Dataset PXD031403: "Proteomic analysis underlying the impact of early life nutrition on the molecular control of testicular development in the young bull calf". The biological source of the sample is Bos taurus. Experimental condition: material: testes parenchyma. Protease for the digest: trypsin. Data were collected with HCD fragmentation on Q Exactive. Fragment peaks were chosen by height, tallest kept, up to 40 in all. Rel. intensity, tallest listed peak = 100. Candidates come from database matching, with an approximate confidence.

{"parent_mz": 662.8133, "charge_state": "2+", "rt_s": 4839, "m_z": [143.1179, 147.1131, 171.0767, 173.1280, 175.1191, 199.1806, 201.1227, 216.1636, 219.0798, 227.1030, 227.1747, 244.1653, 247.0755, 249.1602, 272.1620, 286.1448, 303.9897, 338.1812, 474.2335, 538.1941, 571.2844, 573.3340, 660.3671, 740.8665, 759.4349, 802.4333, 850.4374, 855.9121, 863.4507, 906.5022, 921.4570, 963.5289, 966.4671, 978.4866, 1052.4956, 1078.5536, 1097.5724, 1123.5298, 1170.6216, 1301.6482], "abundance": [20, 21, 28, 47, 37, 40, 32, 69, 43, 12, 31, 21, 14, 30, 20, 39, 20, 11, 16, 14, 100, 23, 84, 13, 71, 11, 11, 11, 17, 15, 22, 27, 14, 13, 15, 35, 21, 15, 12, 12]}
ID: DMDGFVSGLEVR
Match probability: 99%
Modifications: none | Bonds covered: 7 of 11 | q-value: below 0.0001
Peak assignments: 175.1191 [y1 +R], 573.3340 [y5], 660.3671 [y6 +S], 759.4349 [y7 +V], 906.5022 [y8 +F], 963.5289 [y9 +G], 1078.5536 [y10 +D], 247.0755 [b2 +DM], 219.0798 [a2]
Likely co-fragmented peptide: GIDPPHILTPEMIPPSDR [z=3] - 474.2335 [y4], 571.2844 [y5], 1170.6216 [b11], 1301.6482 [b12]